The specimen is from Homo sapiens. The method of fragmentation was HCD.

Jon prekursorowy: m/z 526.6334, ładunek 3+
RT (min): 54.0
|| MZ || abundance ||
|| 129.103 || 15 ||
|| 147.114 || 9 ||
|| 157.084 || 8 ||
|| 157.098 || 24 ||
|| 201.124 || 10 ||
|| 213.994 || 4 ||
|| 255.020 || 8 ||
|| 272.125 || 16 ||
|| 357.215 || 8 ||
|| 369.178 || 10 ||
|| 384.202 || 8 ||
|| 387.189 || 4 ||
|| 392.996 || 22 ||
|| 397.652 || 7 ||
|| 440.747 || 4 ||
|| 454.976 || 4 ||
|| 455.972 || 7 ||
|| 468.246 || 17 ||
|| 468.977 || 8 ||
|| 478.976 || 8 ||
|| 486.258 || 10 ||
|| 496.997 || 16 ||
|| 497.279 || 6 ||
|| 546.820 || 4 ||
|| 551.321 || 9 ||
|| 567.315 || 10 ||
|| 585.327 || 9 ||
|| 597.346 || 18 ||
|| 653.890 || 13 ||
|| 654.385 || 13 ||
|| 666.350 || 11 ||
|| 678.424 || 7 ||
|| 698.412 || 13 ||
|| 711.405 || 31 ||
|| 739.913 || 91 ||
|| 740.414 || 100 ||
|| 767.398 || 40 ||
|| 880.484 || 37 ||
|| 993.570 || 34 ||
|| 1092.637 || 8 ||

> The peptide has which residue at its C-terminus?
The residue is lysine (K).

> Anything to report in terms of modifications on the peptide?
Nope.

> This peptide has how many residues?
Residue count: 14.

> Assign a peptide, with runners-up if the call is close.
* VGDLTVIITDFKEK	almost certain

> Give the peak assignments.
y(13)++ isotope 740.414
y(13)++ 739.913
y(6) 767.398
y(7) 880.484
y(8) 993.570
y(12)++ 711.405
b(2) 157.098
y(10)++ 597.346
b(5)-H2O 468.246
b(3) 272.125
a(2) 129.103
b(7) 698.412
y(11)++ 653.890
y(5) 666.350
b(6)-H2O 567.315
int TV 201.124
b(5) 486.258
b(6) 585.327
y(4) 551.321
y(1) 147.114
y(9) 1092.637
y(6)++ 384.202
int GDLT 387.189
y(7)++ 440.747
y(9)++ 546.820